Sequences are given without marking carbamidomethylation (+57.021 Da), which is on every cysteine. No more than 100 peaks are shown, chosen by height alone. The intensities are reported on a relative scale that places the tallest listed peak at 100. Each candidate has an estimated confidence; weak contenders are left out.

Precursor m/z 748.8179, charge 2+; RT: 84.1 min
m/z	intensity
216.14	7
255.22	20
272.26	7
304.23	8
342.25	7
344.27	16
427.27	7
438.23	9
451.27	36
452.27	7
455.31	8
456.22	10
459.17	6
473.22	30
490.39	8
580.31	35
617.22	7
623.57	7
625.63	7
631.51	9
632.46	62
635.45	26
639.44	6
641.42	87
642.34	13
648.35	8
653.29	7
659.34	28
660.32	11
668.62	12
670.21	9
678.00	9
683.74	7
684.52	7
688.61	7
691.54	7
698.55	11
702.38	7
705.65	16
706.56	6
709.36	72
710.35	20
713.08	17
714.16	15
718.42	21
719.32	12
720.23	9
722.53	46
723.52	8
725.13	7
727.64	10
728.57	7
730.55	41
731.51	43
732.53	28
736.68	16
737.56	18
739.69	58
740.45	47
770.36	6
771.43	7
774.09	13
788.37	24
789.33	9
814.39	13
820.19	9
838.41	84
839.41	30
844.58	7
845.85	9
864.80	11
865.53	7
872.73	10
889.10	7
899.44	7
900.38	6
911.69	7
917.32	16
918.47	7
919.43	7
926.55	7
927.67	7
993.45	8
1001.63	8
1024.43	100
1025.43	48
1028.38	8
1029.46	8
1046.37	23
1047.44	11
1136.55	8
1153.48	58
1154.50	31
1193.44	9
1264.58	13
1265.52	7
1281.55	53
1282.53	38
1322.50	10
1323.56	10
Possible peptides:
1. SQQEWEEEFER (confidence 99%)
Calculated mass: 1495.6216 Da | Precursor mass error: -0.2 ppm | Share of listed intensity explained: 56% | Cleavages seen: 9 of 10 | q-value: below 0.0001 | Precursor neutral mass: 1495.621 Da
What each peak is:
mz,ion
304.23,y2 +ER
451.27,y3 +F
580.31,y4 +E
709.36,y5 +E
838.41,y6 +E
1024.43,y7 +W
1153.48,y8 +E
1281.55,y9 +Q
641.42,y9 2+
216.14,b2 +SQ
344.27,b3 +Q
473.22,b4 +E
659.34,b5 +W
788.37,b6 +E
917.32,b7 +E
1046.37,b8 +E
1193.44,b9 +F
1322.50,b10 +E
1264.58,y9-NH3
455.31,b4-H2O
456.22,b4-NH3
770.36,b6-H2O
771.43,b6-NH3
899.44,b7-H2O
1028.38,b8-H2O
739.69,prec-H2O 2+
452.27,y3 M+1
660.32,b5 M+1
710.35,y5 M+1
789.33,b6 M+1
839.41,y6 M+1
918.47,b7 M+1
1025.43,y7 M+1
1047.44,b8 M+1
1154.50,y8 M+1
1265.52,y9-NH3 M+1
1282.53,y9 M+1
1323.56,b10 M+1

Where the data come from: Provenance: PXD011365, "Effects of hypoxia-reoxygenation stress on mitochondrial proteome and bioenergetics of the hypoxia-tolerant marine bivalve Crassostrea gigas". Species: Magallana gigas. Conditions of this sample: material: gill mitochondria; extract: phosphoprotein-enriched mitochondrial proteins. The protease used was trypsin. Fragmented using CID. Expect fragment mass errors of up to 0.5 m/z.